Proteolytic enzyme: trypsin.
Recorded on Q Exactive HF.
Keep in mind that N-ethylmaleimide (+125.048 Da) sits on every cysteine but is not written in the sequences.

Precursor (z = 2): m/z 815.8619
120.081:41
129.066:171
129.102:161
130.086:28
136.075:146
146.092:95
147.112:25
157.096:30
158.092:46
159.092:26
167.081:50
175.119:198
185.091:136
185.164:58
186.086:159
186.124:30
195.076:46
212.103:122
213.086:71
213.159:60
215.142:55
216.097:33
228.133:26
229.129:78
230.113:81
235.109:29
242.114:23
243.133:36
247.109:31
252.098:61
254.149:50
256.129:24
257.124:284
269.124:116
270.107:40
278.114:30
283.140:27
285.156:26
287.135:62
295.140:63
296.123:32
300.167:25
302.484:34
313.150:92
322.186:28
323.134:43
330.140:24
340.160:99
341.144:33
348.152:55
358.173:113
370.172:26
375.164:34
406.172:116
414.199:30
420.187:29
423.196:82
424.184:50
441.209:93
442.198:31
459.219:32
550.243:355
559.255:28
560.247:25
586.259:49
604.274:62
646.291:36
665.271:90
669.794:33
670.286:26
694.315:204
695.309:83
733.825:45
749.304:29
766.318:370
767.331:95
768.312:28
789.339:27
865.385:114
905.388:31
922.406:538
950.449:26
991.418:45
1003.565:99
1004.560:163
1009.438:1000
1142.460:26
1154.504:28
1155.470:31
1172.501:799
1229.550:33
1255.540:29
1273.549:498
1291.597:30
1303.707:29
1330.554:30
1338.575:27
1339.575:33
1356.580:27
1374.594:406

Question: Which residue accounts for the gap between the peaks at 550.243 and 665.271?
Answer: They sit 115.028 apart, and that matches aspartate (D) (residue mass 115.027).

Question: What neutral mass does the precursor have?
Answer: M = (m/z − 1.00728) × 2 = 1629.709 Da.

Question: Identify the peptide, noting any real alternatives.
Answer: AGQTTYSGVTDCFR (almost certain, 99%)

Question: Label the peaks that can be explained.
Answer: 120.081: Imm-F | 129.066: b2 | 129.102: int(GV-CO) | 136.075: Imm-Y | 157.096: int(GV) | 158.092: y1-NH3 | 175.119: y1 | 186.086: int(GQ) | 212.103: int(QT-H2O) | 229.129: a3 | 230.113: int(QT) | 257.124: b3 | 269.124: int(GQT-H2O) | 287.135: int(GQT) | 322.186: y2 | 340.160: b4-H2O | 341.144: b4-NH3 | 358.173: b4 | 441.209: b5-H2O | 459.219: b5 | 550.243: y3 | 604.274: b6-H2O | 665.271: y4 | 749.304: b8-NH3 | 766.318: y5 | 865.385: y6 | 905.388: y7-NH3 | 922.406: y7 | 1009.438: y8 | 1155.470: y9-NH3 | 1172.501: y9 | 1255.540: y10-H2O | 1273.549: y10 | 1356.580: y11-H2O | 1374.594: y11

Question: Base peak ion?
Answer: m/z 1009.438 is assigned as y8, that is, the last 8 residues (SGVTDCFR), charge 1+.

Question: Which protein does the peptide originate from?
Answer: Electrogenic aspartate/glutamate antiporter SLC25A13, mitochondrial (Slc25a13, F1LZW6), residues 555 to 568.